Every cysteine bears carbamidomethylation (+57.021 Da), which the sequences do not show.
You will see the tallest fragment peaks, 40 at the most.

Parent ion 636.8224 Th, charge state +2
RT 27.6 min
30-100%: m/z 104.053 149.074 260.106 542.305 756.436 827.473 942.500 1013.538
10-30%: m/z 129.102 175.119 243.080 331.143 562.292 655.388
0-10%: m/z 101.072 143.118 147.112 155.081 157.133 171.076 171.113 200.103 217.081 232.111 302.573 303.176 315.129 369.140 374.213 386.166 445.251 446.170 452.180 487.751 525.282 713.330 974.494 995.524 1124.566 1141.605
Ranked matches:
* MQADATLPAAQR - very strong, 99%
Mods: none; Mass error: +0.8 ppm; Share of listed intensity explained: 84%; Cleavages seen: 11 of 11; Observed mass: 1271.630 Da
Peak labels:
m/z 175.119: y1
m/z 303.176: y2
m/z 374.213: y3
m/z 445.251: y4
m/z 542.305: y5
m/z 655.388: y6
m/z 756.436: y7
m/z 827.473: y8
m/z 942.500: y9
m/z 1013.538: y10
m/z 1141.605: y11
m/z 260.106: b2
m/z 331.143: b3
m/z 446.170: b4
m/z 525.282: y5-NH3
m/z 995.524: y10-H2O
m/z 1124.566: y11-NH3
m/z 562.292: y11-H2O^2+
m/z 243.080: b2-NH3
m/z 713.330: b7-H2O
m/z 232.111: a2
m/z 200.103: QA internal
m/z 315.129: QAD internal
m/z 386.166: QADA internal
m/z 101.072: Q immonium
m/z 104.053: M immonium

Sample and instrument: Protein digestion was performed with trypsin. The peptides were measured on Q Exactive HF.